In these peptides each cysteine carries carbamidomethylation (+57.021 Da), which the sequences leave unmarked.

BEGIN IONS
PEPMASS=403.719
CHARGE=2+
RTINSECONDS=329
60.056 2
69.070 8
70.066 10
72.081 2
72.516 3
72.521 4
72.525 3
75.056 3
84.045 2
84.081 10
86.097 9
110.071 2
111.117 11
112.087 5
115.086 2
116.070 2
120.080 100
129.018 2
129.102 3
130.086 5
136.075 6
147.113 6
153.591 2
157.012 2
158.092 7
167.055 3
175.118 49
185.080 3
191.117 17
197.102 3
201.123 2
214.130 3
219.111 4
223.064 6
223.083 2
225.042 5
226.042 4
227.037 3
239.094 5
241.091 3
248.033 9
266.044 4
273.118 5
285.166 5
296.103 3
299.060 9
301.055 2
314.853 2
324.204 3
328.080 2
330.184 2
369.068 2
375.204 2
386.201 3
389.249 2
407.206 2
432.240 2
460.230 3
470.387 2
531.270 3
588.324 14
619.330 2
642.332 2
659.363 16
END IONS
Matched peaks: {"immonium P": 70.066, "immonium K-17": 84.081, "immonium R-17": 112.087, "immonium F": 120.080, "y1-18": 129.102, "y1-17": 130.086, "y1": 147.113, "a2": 191.117, "internal-GR": 214.130, "b2": 219.111, "internal-AGR": 285.166, "y6^2+": 330.184, "y3": 375.204, "y5": 588.324, "y6-17": 642.332, "y6": 659.363}
Suggested sequence: FAGRPMK
Match confidence: 98%
Mods: none | Monoisotopic mass: 805.4269 Da | Intensity explained: 48% | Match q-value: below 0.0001 | Protein: Putative NiFe hydrogenase small subunit (hupS, A0A088NA13) | Location: 88-94 | Precursor neutral mass: 805.423 Da

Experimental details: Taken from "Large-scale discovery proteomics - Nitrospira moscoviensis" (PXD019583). This sample is of Nitrospira moscoviensis origin. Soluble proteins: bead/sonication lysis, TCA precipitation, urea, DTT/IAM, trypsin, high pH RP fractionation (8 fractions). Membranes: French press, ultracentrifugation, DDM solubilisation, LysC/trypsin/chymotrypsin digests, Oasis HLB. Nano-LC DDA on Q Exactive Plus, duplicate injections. Conditions of this sample: run type: fraction series; strain: M-1; genome: NZ_CP011801.1; material: cells; medium: NOB mineral salts medium with nitrite; setting: membrane bioreactor, steady state; extract: soluble protein fraction, high pH reversed-phase fractionated; fraction: high pH fraction 8. Digestion protease: trypsin.